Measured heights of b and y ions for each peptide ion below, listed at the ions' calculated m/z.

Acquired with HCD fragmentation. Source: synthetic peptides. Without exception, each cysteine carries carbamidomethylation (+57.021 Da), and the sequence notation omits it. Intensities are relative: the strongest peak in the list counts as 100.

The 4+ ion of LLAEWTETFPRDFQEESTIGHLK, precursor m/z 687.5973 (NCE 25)
{147.113, 12} = y1
{227.175, 100} = b2
{260.197, 7} = y2
{298.213, 25} = b3
{378.224, 7} = y7^2
{397.256, 3} = y3
{427.255, 10} = b4
{454.277, 16} = y4
{567.361, 9} = y5
{613.334, 9} = b5
{644.830, 6} = y11^2
{668.409, 11} = y6
{672.851, 5} = b11^2
{678.669, 6} = y17^3
{712.352, 16} = y18^3
{714.382, 5} = b6
{755.441, 24} = y7
{774.378, 92} = y19^3
{817.392, 31} = y20^3
{828.921, 36} = y14^2
{841.071, 72} = y21^3
{843.425, 9} = b7
{884.484, 15} = y8
{902.455, 19} = y15^2
{932.449, 9} = b15^2
{944.472, 12} = b8
{952.979, 32} = y16^2
{1017.500, 28} = y17^2
{1068.024, 33} = y18^2
{1161.063, 11} = y19^2

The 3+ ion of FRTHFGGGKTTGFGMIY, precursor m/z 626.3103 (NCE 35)
{182.081, 100} = y1
{271.645, 4} = b4^2
{295.165, 25} = y2
{304.177, 9} = b2
{373.690, 5} = b6^2
{402.201, 2} = b7^2
{405.224, 6} = b3
{430.712, 1} = b8^2
{494.759, 8} = b9^2
{542.283, 43} = b4
{545.283, 4} = b10^2
{595.807, 3} = b11^2
{624.318, 8} = b12^2
{689.352, 21} = b5
{697.852, 4} = b13^2
{726.363, 32} = b14^2
{736.853, 2} = y14^2
{746.373, 10} = b6
{791.883, 27} = b15^2
{803.395, 7} = b7
{848.425, 2} = b16^2
{860.416, 9} = b8
{988.511, 6} = b9

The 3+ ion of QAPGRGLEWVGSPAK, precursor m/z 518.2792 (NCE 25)
{147.113, 4} = y1
{200.103, 10} = b2
{218.150, 1} = y2
{230.132, 1} = y5^2
{279.666, 3} = y6^2
{315.203, 7} = y3
{372.706, 4} = y7^2
{402.235, 2} = y4
{405.217, 1} = b8^2
{437.227, 1} = y8^2
{459.256, 36} = y5
{498.257, 1} = b9^2
{547.791, 1} = b10^2
{558.325, 15} = y6
{567.300, 1} = b6
{600.330, 1} = y11^2
{628.841, 3} = y12^2
{677.367, 100} = y13^2
{680.384, 1} = b7
{703.862, 1} = b14^2
{712.886, 6} = y14^2
{744.404, 9} = y7
{809.426, 1} = b8
{873.446, 2} = y8
{995.506, 1} = b9
{1043.552, 1} = y10

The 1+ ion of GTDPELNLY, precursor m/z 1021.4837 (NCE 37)
{159.076, 10} = b2
{182.081, 24} = y1
{274.103, 63} = b3
{295.165, 54} = y2
{371.156, 58} = b4
{409.208, 85} = y3
{500.199, 100} = b5
{522.292, 23} = y4
{613.283, 83} = b6
{727.326, 16} = b7
{748.388, 6} = y6
{840.410, 4} = b8